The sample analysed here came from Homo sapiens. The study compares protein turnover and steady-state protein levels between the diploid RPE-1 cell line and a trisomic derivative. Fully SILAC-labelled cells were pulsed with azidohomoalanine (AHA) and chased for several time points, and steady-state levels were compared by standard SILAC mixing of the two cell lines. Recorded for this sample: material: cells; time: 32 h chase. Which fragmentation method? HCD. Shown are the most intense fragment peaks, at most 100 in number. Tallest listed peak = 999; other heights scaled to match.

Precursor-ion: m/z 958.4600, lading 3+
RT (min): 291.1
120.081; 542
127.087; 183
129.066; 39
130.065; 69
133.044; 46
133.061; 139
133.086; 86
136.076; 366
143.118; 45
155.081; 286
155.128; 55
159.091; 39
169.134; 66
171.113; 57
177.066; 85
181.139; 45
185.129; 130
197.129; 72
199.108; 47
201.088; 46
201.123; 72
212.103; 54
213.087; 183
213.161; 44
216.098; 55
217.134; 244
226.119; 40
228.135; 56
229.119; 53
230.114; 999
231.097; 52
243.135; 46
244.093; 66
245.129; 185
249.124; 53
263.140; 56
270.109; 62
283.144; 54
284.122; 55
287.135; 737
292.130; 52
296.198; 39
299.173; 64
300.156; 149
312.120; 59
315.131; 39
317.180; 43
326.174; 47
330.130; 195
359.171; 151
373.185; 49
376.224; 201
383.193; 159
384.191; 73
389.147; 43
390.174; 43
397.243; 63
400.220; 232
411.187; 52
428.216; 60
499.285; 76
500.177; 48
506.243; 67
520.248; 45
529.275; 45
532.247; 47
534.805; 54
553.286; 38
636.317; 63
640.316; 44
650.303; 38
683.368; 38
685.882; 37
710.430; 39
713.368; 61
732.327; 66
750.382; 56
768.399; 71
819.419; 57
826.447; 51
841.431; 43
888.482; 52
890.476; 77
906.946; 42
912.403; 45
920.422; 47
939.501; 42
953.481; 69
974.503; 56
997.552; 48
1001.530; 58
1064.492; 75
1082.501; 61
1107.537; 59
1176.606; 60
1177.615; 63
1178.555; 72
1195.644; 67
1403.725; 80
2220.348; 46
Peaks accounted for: 133.061 [y1 +N] | 230.114 [y2 +P] | 287.135 [y3 +G] | 400.220 [y4 +L] | 499.285 [y5 +V] | 1176.606 [y11] | 330.130 [b3 +EEA] | 212.103 [y2-H2O] | 213.087 [y2-NH3] | 270.109 [y3-NH3] | 383.193 [y4-NH3] | 312.120 [b3-H2O] | 411.187 [b4-H2O] | 231.097 [a2] | 127.087 [GP-CO internal] | 143.118 [AV-CO internal] | 155.081 [GP internal] | 171.113 [AV internal] | 201.088 [EA internal] | 201.123 [DL-CO internal] | 213.161 [IV internal] | 228.135 [VQ internal] | 229.119 [DL internal] | 243.135 [IE internal] | 249.124 [TF internal] | 299.173 [AVQ internal] | 300.156 [EAV internal] | 389.147 [LC(+57.02)D internal] | 428.216 [EAVQ internal] | 120.081 [imm F] | 133.044 [imm C(cam)] | 136.076 [imm Y] | 1177.615 [y11 M+1]
Peptide: EEAVQTFN(+0.98)YLC(+57.02)DLIESNHPIVLGPN
Estimated probability: 0.65
Not ruled out: EEAVQ(+0.98)TFNYLC(+57.02)DLIESNHPIVLGPN, 0.20; something else, 0.15
The peaks do not settle the modification site.
Source protein: Importin-5 (IPO5, O00410) | Protein positions: 1007-1031 | Precursor neutral mass: 2872.358 Da